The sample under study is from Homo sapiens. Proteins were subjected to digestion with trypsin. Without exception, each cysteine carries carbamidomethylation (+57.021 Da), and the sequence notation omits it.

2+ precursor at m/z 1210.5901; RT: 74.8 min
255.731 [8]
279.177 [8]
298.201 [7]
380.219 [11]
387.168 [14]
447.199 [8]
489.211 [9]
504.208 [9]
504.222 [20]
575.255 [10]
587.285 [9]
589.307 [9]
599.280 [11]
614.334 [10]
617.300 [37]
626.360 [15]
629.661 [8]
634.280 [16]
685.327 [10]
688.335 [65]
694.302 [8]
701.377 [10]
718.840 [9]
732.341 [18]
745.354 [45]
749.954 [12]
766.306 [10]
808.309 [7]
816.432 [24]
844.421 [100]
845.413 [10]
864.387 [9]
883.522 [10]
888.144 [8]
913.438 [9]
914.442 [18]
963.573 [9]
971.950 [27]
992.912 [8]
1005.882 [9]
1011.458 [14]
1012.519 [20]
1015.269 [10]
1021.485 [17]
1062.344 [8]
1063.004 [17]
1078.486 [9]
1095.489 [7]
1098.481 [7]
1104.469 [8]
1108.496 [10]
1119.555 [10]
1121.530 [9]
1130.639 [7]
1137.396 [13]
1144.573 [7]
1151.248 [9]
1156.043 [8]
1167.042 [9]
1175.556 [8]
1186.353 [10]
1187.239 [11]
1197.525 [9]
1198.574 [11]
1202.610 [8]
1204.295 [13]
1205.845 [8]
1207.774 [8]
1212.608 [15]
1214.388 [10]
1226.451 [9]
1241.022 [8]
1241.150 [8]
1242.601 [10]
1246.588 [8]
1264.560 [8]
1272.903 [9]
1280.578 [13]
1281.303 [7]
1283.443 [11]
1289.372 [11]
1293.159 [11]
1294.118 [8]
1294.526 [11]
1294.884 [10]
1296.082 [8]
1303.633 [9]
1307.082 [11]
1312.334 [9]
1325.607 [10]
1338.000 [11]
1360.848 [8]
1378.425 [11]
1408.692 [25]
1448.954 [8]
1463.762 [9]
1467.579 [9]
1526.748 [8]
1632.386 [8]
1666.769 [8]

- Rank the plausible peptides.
    CLTEIAGVSVSQYEEQFVTLF: very strong, 99%

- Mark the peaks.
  {"y3 +TLF": 380.219, "y5 +FV": 626.360, "y9": 1175.556, "y10 +Q": 1303.633, "b4": 504.208, "b5 +I": 617.300, "b6 +A": 688.335, "b7 +G": 745.354, "b8 +V": 844.421, "b13": 1408.692, "b15 +EE": 1666.769, "b5-H2O": 599.280, "b9-H2O": 913.438, "b10-H2O": 1012.519, "a5": 589.307, "a8": 816.432}